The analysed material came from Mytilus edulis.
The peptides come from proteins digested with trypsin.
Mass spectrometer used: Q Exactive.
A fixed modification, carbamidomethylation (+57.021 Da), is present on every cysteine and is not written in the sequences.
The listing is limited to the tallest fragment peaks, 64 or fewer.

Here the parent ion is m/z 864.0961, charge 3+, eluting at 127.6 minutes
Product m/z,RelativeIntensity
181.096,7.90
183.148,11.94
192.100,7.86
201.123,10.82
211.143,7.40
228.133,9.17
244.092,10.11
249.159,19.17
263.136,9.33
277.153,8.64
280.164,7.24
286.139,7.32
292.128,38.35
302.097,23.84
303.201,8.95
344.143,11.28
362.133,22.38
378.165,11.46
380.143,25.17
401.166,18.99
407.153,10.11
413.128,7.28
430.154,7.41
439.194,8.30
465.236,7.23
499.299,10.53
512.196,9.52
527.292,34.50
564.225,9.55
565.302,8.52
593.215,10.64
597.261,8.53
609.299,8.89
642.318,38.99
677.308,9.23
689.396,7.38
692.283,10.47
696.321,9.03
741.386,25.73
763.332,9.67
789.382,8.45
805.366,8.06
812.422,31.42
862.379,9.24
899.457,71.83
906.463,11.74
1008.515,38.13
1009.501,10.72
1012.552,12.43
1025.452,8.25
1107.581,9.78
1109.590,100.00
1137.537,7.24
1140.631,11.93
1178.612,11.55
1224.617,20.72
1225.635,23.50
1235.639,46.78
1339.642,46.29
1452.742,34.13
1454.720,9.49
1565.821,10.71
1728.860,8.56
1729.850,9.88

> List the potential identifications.
AVYQDADVYLLDDPLSAVDSHVGK - 99%

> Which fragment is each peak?
303.20 y(3) +VGK
527.29 y(5) +SH
642.32 y(6) +D
741.39 y(7) +V
812.42 y(8) +A
899.46 y(9) +S
1109.59 y(11) +PL
1224.62 y(12) +D
1339.64 y(13) +D
1452.74 y(14) +L
1565.82 y(15) +L
1728.86 y(16) +Y
1025.45 b(9)
183.15 int(PL-CO)
201.12 int(LS)
211.14 int(PL)
244.09 int(QD)
249.16 int(YL-CO)
263.14 int(VY)
277.15 int(YL)
286.14 int(ADV)
292.13 int(YQ)
302.10 int(DAD)
344.14 int(LDD)
378.17 int(DVY)
401.17 int(DADV)
407.15 int(YQD)
430.15 int(QDAD)
439.19 int(VDSH)
1729.85 y(16) isotope

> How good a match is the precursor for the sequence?
Compared with the calculated m/z (864.0939), the error amounts to +2.5 ppm.

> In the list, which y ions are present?
y3, y5, y6, y7, y8, y9, y11, y12, y13, y14, y15 and y16.

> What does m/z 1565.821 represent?
At m/z 1565.821: y(15), corresponding to the last 15 residues (LLDDPLSAVDSHVGK), charge 1+.

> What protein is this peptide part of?
ABCC1 (MEDL_68229, A0A8S3VJK1), residues 730 to 753; the same sequence is also encoded elsewhere (other genes: 1).